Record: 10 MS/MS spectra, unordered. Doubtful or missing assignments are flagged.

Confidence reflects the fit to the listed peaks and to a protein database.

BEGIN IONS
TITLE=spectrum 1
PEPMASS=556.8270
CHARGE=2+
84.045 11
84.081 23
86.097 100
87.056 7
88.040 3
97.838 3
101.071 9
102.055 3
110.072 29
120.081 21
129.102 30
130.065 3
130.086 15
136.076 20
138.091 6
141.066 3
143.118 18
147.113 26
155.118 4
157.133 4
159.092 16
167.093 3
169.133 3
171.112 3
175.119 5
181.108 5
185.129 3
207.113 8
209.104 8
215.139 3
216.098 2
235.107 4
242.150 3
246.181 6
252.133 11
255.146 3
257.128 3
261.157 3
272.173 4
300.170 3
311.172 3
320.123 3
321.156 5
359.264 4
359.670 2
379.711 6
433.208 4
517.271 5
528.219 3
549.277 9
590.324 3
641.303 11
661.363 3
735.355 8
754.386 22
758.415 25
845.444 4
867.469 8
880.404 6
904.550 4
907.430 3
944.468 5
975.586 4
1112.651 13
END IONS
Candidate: HAD[Carbamidomethyl]FLILVK (0.75)
Explained peaks: 147.113: y1 | 246.181: y2 | 359.264: y3 | 904.550: y7 | 975.586: y8 | 209.104: b2 | 528.219: b4 | 641.303: b5 | 321.156: b5 2+ | 754.386: b6 | 867.469: b7 | 129.102: y1-H2O | 130.086: y1-NH3 | 181.108: a2 | 1112.651: precursor | 261.157: internal FL | 320.123: internal D[Carbamidomethyl]F | 433.208: internal D[Carbamidomethyl]FL | 84.081: imm. K-NH3 | 86.097: imm. L/I | 110.072: imm. H | 120.081: imm. F

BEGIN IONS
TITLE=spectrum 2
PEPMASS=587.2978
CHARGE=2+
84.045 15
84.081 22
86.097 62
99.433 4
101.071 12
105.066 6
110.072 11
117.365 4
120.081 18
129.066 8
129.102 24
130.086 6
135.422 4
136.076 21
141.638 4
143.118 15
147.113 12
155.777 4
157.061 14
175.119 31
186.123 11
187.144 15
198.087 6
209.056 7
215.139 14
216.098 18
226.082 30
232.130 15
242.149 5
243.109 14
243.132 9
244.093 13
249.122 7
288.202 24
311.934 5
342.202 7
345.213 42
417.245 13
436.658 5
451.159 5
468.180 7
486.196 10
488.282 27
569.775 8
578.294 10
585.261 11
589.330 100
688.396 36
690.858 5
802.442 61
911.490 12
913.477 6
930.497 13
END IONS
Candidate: [Formyl]-QSQNVTAEIR (0.85); QS[Formyl]QNVTAEIR (0.05)
Too few site-determining ions to place the modification firmly.
Calculated monoisotopic mass: 1172.5786 Da | Precursor mass error: +2.1 ppm | Intensity explained: 64% | Residues whose order the peaks leave open: none
Explained peaks for the first candidate: 175.119: y1 | 288.202: y2 | 417.245: y3 | 488.282: y4 | 589.330: y5 | 688.396: y6 | 802.442: y7 | 930.497: y8 | 157.061: b1 | 244.093: b2 | 486.196: b4 | 585.261: b5 | 913.477: y8-NH3 | 226.082: b2-H2O | 468.180: b4-H2O | 129.066: a1 | 216.098: a2 | 578.294: precursor-H2O 2+ | 215.139: internal EI-CO | 243.109: internal QN | 243.132: internal EI | 84.045: imm. E-H2O | 86.097: imm. L/I | 101.071: imm. Q

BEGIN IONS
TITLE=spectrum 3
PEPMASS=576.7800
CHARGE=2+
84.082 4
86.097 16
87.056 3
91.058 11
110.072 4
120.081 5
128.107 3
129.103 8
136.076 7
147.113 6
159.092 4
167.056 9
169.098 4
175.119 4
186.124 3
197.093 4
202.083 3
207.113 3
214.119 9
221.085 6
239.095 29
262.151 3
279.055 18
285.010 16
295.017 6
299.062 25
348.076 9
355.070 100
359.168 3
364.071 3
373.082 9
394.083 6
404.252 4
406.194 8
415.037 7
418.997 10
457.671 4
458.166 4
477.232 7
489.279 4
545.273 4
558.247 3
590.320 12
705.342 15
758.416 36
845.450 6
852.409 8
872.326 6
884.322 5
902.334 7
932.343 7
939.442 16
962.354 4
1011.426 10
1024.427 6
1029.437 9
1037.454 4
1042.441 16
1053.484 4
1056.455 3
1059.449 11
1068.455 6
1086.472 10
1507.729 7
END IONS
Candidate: VNSFDLAD[Carbamidomethyl]SK (0.75)
Explained peaks: 147.113: y1 | 406.194: y3 | 477.232: y4 | 590.320: y5 | 705.342: y6 | 852.409: y7 | 939.442: y8 | 1053.484: y9 | 214.119: b2 | 129.103: y1-H2O | 197.093: b2-NH3 | 186.124: a2 | 84.082: imm. K-NH3 | 86.097: imm. L/I | 87.056: imm. N | 120.081: imm. F

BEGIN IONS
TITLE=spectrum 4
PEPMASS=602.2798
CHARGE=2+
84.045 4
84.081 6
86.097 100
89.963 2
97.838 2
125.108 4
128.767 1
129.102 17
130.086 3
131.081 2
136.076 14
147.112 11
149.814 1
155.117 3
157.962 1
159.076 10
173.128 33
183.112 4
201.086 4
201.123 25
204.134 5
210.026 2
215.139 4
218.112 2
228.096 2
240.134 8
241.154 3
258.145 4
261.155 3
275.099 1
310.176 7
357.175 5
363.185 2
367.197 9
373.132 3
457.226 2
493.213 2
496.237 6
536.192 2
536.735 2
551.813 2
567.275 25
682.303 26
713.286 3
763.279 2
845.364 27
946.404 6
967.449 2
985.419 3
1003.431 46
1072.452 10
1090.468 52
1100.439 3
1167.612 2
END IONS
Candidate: LSGTYDAE[Carbamidomethyl]YK (0.75)
Explained peaks: 147.112: y1 | 310.176: y2 | 496.237: y3 | 567.275: y4 | 682.303: y5 | 845.364: y6 | 946.404: y7 | 1003.431: y8 | 1090.468: y9 | 201.123: b2 | 258.145: b3 | 129.102: y1-H2O | 130.086: y1-NH3 | 985.419: y8-H2O | 493.213: y8-H2O 2+ | 1072.452: y9-H2O | 536.735: y9-H2O 2+ | 183.112: b2-H2O | 240.134: b3-H2O | 173.128: a2 | 131.081: internal GT-CO | 159.076: internal GT | 373.132: internal DAE[Carbamidomethyl] | 84.081: imm. K-NH3 | 86.097: imm. L/I | 136.076: imm. Y

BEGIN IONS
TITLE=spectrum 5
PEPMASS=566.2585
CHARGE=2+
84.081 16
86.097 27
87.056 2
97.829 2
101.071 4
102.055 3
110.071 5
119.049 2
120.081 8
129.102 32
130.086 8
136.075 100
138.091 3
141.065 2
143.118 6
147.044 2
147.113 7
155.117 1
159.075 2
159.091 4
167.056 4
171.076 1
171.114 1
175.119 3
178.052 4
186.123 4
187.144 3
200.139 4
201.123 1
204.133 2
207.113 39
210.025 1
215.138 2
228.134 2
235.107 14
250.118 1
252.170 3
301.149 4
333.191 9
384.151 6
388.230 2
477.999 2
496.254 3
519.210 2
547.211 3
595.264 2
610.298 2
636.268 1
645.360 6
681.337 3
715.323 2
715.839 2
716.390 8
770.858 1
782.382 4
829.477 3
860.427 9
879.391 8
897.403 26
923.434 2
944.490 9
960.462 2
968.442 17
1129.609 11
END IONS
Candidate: YAS[Formyl]TANYWK (0.90)
Calculated monoisotopic mass: 1130.5033 Da | Precursor mass error: -0.7 ppm | Intensity explained: 62% | Residues whose order the peaks leave open: none
Explained peaks: 147.113: y1 | 333.191: y2 | 496.254: y3 | 610.298: y4 | 681.337: y5 | 782.382: y6 | 897.403: y7 | 968.442: y8 | 235.107: b2 | 129.102: y1-H2O | 130.086: y1-NH3 | 879.391: y7-H2O | 207.113: a2 | 84.081: imm. K-NH3 | 87.056: imm. N | 136.075: imm. Y | 159.091: imm. W

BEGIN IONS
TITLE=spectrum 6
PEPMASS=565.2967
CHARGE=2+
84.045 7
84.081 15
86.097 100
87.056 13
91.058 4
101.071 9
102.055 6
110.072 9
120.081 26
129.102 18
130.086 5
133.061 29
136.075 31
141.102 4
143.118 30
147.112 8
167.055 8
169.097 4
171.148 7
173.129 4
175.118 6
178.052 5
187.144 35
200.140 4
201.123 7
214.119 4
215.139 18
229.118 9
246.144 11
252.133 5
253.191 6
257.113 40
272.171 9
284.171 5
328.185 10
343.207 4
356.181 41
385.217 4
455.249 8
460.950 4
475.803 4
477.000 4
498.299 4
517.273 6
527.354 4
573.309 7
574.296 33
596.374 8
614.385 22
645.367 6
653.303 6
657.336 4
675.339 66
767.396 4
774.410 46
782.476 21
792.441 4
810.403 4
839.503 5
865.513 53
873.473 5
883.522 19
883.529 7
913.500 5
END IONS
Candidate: [Formyl]-EVVVTGSSAPR (0.90)
Calculated monoisotopic mass: 1128.5775 Da | Precursor mass error: +1.2 ppm | Intensity explained: 33% | Residues whose order the peaks leave open: E1-V2
Explained peaks: 175.118: y1 | 272.171: y2 | 343.207: y3 | 517.273: y5 | 574.296: y6 | 675.339: y7 | 774.410: y8 | 873.473: y9 | 257.113: b2 | 356.181: b3 | 455.249: b4 | 657.336: y7-H2O | 229.118: a2 | 328.185: a3 | 84.045: imm. E-H2O | 102.055: imm. E

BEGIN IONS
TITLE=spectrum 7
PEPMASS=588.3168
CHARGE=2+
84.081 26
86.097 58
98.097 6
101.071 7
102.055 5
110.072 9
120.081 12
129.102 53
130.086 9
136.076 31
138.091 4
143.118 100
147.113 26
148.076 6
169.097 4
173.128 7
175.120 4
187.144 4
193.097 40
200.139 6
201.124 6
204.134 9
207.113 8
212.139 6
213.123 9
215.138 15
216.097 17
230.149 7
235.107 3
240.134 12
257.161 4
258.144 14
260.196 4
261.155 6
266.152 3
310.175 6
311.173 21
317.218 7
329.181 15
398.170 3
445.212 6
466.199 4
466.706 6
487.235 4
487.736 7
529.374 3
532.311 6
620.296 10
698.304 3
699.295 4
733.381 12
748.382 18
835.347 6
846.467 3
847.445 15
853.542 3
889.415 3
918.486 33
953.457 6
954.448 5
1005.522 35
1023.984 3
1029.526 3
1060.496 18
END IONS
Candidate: [Carbamidomethyl]-ISAVTDSQLGK (0.85)
Calculated monoisotopic mass: 1174.6194 Da | Precursor mass error: -0.3 ppm | Intensity explained: 62% | Residues whose order the peaks leave open: T5-D6, S7-Q8
Explained peaks: 147.113: y1 | 204.134: y2 | 317.218: y3 | 532.311: y5 | 748.382: y7 | 847.445: y8 | 918.486: y9 | 1005.522: y10 | 258.144: b2 | 329.181: b3 | 1029.526: b10 | 129.102: y1-H2O | 130.086: y1-NH3 | 240.134: b2-H2O | 311.173: b3-H2O | 143.118: a1 | 230.149: a2 | 173.128: internal VT-CO | 201.124: internal VT | 216.097: internal SQ | 84.081: imm. K-NH3 | 86.097: imm. L/I | 101.071: imm. Q

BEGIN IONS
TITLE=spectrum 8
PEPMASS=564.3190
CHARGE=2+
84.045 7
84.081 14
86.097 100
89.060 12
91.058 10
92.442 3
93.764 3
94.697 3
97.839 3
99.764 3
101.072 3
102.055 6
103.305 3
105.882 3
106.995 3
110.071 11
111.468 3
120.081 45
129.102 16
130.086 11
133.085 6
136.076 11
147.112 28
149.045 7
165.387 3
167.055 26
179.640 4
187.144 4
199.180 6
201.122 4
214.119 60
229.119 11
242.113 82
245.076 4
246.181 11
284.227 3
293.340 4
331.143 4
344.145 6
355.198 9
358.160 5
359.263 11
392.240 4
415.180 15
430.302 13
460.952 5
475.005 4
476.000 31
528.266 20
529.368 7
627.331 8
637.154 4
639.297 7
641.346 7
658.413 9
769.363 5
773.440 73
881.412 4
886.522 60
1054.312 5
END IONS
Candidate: [Formyl]-GGVIDEVALVK (0.80)
Explained peaks: 147.112: y1 | 246.181: y2 | 359.263: y3 | 430.302: y4 | 529.368: y5 | 658.413: y6 | 773.440: y7 | 886.522: y8 | 242.113: b3 | 355.198: b4 | 129.102: y1-H2O | 130.086: y1-NH3 | 214.119: a3 | 201.122: internal ID-CO | 229.119: internal ID | 245.076: internal DE | 344.145: internal DEV | 358.160: internal IDE | 415.180: internal DEVA | 84.045: imm. E-H2O | 84.081: imm. K-NH3 | 86.097: imm. L/I | 102.055: imm. E

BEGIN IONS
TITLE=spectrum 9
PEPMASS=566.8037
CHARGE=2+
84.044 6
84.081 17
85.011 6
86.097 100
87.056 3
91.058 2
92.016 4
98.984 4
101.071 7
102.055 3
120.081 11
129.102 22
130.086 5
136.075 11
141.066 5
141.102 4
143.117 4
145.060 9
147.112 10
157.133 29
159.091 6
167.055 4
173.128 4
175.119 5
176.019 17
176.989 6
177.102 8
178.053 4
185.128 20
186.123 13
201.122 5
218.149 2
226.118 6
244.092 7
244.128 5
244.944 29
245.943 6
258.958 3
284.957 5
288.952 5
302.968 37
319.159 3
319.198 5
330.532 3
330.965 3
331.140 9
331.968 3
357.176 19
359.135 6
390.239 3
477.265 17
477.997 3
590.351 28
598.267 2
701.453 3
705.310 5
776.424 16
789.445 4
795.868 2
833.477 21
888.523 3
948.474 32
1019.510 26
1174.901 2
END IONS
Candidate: IAD[Carbamidomethyl]WLSATAK (0.90)
Calculated monoisotopic mass: 1131.5924 Da | Precursor mass error: +0.4 ppm | Intensity explained: 58% | From protein: SusC-like TonB-dependent receptor (Fjoh_0403, A5FMY7) | Residues whose order the peaks leave open: none
Explained peaks: 147.112: y1 | 218.149: y2 | 319.198: y3 | 390.239: y4 | 477.265: y5 | 590.351: y6 | 776.424: y7 | 948.474: y8 | 1019.510: y9 | 185.128: b2 | 357.176: b3 | 129.102: y1-H2O | 130.086: y1-NH3 | 201.122: y2-NH3 | 157.133: a2 | 226.118: internal ATA-H2O | 244.092: internal AD[Carbamidomethyl] | 244.128: internal ATA | 331.140: internal D[Carbamidomethyl]W-CO | 359.135: internal D[Carbamidomethyl]W | 84.081: imm. K-NH3 | 86.097: imm. L/I | 159.091: imm. W

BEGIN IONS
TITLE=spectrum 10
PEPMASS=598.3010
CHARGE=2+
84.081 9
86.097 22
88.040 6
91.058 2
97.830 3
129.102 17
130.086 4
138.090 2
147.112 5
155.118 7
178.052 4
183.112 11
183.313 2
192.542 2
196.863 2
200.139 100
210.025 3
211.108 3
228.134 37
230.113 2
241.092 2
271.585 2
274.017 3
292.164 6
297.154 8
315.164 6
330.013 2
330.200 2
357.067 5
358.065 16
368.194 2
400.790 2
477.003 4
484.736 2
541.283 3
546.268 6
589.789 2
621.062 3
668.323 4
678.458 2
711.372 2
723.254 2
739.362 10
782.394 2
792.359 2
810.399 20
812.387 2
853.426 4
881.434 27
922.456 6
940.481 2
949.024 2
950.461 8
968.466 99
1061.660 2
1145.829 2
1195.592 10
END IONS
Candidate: NLSAAADS[Formyl]YKK (0.75); NLSAAADSYK[Formyl]K (0.10)
Too few site-determining ions to place the modification firmly.
From protein: Tetratricopeptide repeat-containing protein (SAMN05444388_105333, A0A1M5PDG3)
Explained peaks for the first candidate: 147.112: y1 | 668.323: y5 | 739.362: y6 | 810.399: y7 | 881.434: y8 | 968.466: y9 | 484.736: y9 2+ | 541.283: y10 2+ | 228.134: b2 | 315.164: b3 | 129.102: y1-H2O | 130.086: y1-NH3 | 950.461: y9-H2O | 211.108: b2-NH3 | 297.154: b3-H2O | 368.194: b4-H2O | 200.139: a2 | 589.789: precursor-NH3 2+ | 1195.592: precursor | 230.113: internal SAA | 292.164: internal YK | 84.081: imm. K-NH3 | 86.097: imm. L/I | 88.040: imm. D

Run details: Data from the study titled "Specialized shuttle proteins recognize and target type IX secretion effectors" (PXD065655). This one is from Flavobacterium johnsoniae. Proteins were proteolysed with trypsin. Which instrument? Q Exactive Plus. The peak lists were processed by MaxQuant, which moves fragments of known charge to their 1+ m/z.